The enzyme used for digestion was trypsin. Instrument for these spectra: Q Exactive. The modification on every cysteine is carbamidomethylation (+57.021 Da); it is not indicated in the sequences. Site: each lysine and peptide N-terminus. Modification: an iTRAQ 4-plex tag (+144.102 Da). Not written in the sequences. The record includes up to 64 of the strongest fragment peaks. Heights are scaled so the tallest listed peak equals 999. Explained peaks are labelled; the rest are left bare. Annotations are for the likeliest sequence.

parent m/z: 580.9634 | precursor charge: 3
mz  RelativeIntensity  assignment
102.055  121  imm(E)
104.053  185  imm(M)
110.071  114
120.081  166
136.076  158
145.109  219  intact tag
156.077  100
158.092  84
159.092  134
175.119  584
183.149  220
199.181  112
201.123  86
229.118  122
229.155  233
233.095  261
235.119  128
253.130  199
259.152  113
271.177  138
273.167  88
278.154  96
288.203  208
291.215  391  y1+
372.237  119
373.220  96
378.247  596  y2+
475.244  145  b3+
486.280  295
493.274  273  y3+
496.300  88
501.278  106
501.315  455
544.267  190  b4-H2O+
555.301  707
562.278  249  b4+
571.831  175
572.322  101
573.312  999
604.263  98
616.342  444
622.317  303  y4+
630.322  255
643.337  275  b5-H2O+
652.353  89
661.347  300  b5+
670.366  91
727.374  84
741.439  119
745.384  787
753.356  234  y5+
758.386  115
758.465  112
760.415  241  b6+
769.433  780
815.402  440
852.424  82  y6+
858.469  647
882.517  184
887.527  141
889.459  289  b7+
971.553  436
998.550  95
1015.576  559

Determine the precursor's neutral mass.
Subtract 1.00728 from the m/z and multiply the result by 3: 1739.868 Da.

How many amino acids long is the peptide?
Number of residues: 13.

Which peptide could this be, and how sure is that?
{"MAQSVVEVMEDSK": 0.99}

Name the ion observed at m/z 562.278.
Ion b4+ is the peak at m/z 562.278: the first 4 residues (MAQS), charge 1+.

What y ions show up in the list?
y1, y2, y3, y4, y5 and y6.